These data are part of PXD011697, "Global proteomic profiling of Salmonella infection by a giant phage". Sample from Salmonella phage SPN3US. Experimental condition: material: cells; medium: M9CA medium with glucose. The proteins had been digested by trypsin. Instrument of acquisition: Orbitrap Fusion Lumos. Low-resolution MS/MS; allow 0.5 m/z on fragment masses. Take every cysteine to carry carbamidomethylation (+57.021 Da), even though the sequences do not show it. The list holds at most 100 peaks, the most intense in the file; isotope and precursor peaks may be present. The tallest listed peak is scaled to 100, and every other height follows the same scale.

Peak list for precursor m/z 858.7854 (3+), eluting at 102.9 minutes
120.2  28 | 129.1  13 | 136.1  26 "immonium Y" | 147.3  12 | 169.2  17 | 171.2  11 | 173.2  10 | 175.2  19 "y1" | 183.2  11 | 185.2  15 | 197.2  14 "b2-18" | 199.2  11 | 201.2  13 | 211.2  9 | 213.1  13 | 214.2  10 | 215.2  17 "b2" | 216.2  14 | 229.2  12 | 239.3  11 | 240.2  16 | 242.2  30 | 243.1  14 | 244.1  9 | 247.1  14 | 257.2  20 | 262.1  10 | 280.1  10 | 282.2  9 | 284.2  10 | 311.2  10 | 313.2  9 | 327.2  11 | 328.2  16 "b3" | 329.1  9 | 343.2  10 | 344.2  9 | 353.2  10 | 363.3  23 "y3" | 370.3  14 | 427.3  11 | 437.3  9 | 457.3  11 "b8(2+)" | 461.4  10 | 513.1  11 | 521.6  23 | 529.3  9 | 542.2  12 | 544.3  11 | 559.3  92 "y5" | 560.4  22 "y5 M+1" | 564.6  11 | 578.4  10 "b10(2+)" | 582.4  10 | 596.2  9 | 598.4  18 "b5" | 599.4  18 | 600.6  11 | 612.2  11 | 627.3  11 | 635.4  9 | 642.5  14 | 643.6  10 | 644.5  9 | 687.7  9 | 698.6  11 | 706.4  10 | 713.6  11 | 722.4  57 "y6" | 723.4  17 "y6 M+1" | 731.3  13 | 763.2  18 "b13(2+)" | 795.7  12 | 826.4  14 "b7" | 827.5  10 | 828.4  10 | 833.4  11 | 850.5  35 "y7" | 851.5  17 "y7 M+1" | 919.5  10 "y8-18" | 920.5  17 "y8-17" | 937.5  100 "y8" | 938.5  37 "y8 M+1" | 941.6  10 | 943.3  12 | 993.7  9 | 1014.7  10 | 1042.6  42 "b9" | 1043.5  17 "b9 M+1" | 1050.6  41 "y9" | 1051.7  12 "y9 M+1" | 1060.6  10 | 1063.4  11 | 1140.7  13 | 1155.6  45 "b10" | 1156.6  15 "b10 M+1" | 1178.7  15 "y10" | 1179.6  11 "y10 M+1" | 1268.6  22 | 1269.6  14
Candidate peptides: {"VDLNRPMSEILQQLSQYPVSTR": "confident"}
PTMs: none | Elemental formula: C111H184N32O36S | Precursor error: +2.8 ppm | Intensity explained: 48% | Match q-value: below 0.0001 | Residues the ladder does not order: V1-D2, N4-R5, P6-M7, L11-Q12, P18-V19, S20-T21